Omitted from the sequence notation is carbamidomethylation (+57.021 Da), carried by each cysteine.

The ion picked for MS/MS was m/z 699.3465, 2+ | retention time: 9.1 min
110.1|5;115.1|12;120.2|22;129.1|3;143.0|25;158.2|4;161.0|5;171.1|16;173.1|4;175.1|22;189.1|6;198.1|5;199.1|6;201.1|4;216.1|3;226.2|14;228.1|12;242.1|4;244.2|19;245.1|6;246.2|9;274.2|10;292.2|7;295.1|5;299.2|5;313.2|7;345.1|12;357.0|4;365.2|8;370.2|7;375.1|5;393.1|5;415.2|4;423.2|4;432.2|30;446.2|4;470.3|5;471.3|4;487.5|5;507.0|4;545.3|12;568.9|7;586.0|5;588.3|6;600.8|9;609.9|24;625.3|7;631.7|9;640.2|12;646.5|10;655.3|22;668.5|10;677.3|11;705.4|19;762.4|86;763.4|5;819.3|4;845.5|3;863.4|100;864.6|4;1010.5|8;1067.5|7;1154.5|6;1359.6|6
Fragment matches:
ion	m/z
y1 +R	175.1
y2 +V	274.2
y3 +A	345.1
y4 +S	432.2
y5 +L	545.3
y6 +C	705.4
y7 +G	762.4
y8 +T	863.4
y9 +F	1010.5
y10 +G	1067.5
y11 +S	1154.5
b2 +AA	143.0
b3 +T	244.2
y4-NH3	415.2
y8-H2O	845.5
y8-H2O²⁺	423.2
b3-H2O	226.2
b4-H2O	313.2
b5-H2O	370.2
a2	115.1
a3	216.1
immonium F	120.2
y7 isotope	763.4
Proposed peptide: AATSGFTGCLSAVR
Confidence in the match: 99%
Modified residues: only the fixed ones
Chemical formula: C58H96N18O20S
Precursor mass error: +1.1 ppm
Share of listed intensity explained: 60%
Backbone bonds with an ion: 12 of 13
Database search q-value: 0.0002
Measured neutral mass: 1396.678 Da
Residues the ladder does not order: none

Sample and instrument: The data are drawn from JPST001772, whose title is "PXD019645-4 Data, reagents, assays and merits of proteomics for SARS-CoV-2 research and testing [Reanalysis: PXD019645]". enzyme=trypsin. The instrument used was Orbitrap Fusion Lumos. Low-resolution MS/MS; allow 0.5 m/z on fragment masses.